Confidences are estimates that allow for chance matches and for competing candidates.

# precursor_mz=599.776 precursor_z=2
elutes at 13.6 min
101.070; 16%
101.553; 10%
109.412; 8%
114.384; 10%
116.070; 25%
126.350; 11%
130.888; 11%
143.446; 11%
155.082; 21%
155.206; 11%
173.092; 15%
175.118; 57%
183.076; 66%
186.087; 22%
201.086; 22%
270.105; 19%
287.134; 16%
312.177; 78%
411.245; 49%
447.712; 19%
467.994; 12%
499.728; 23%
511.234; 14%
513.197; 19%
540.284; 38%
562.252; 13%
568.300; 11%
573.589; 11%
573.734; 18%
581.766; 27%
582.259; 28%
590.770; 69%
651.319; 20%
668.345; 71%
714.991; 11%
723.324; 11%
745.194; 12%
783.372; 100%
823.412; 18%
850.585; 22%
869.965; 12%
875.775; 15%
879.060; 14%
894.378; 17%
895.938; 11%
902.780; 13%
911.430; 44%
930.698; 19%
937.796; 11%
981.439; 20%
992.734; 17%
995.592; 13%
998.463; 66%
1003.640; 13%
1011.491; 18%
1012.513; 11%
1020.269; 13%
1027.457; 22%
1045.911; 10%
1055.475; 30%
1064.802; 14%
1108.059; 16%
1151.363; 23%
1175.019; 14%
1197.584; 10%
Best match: (ac)-TGSQDQEVHR
Chance of being right: 99%
PTMs: acetylation on the N-terminus | Chemical formula: C47H75N17O20 | Explained intensity: 54% | Species: Homo sapiens
Ion assignments: 175.118 [y1], 312.177 [y2], 411.245 [y3], 540.284 [y4], 668.345 [y5], 783.372 [y6], 911.430 [y7], 998.463 [y8], 1055.475 [y9], 201.086 [b2], 651.319 [y5-NH3], 981.439 [y8-NH3], 183.076 [b2-H2O], 270.105 [b3-H2O], 513.197 [b5-H2O], 116.070 [a1], 173.092 [a2], 590.770 [precursor-H2O²⁺], 101.070 [Imm-Q]

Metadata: The sample under study is from Homo sapiens. Peptides were produced with trypsin as the protease. Fragmentation: HCD.